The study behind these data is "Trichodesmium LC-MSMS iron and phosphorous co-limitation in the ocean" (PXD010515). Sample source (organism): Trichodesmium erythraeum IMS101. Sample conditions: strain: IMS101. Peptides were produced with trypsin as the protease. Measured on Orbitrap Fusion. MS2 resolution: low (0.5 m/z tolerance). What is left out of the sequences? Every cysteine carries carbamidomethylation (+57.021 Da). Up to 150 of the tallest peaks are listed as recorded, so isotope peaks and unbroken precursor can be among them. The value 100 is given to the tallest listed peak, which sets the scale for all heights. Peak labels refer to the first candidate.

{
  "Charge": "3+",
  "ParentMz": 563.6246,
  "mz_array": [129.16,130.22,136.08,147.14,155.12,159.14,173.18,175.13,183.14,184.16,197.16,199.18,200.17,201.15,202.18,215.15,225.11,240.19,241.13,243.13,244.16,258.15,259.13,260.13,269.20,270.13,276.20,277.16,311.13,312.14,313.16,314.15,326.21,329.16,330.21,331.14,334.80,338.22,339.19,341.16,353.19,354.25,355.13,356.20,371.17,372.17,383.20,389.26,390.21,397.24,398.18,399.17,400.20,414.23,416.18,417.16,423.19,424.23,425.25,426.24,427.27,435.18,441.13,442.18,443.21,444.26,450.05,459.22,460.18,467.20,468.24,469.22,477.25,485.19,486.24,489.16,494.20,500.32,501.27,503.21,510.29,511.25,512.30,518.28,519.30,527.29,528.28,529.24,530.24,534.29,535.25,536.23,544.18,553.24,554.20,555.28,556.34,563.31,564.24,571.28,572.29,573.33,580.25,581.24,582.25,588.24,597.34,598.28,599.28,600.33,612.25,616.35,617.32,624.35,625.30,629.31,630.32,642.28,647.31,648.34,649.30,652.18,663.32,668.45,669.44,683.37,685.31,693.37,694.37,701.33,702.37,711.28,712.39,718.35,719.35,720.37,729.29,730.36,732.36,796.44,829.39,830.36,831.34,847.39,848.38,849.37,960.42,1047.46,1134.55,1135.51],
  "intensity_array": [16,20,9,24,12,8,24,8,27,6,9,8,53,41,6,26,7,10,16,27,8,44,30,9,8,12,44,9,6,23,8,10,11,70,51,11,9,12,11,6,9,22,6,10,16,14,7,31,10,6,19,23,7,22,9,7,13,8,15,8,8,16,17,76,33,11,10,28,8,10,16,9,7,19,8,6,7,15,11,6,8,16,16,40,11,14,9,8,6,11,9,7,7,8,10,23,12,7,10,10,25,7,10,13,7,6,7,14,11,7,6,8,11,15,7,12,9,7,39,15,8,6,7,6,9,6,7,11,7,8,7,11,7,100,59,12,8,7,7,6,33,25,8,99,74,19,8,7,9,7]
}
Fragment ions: 147.14 y1+; 200.17 b2+; 258.15 y2-H2O+; 276.20 y2+; 311.13 b3-H2O+; 312.14 b3-NH3+; 329.16 b3+; 389.26 y3+; 390.21 y3+ M+1; 414.23 a4+; 425.25 b4-NH3+; 442.18 b4+; 500.32 y4-H2O+; 518.28 y4+; 519.30 y4+ M+1; 527.29 a5+; 555.28 b5+; 624.35 y11++ or b6-H2O+; 629.31 y5-H2O+; 647.31 y5+; 648.34 y5+ M+1; 701.33 y6-NH3+; 718.35 y6+; 719.35 y6+ M+1; 729.29 b7+; 847.39 y7+; 960.42 y8+; 1047.46 y9+; 1134.55 y10+; 1135.51 y10+ M+1
Best candidate: AQEIISSIEAEEIEK - 0.99
Modified residues: none | Molecular formula: C72H121N17O29 | Bond coverage: 13 of 14 | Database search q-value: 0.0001 | Species: Trichodesmium erythraeum | Residues whose order the peaks leave open: A1-Q2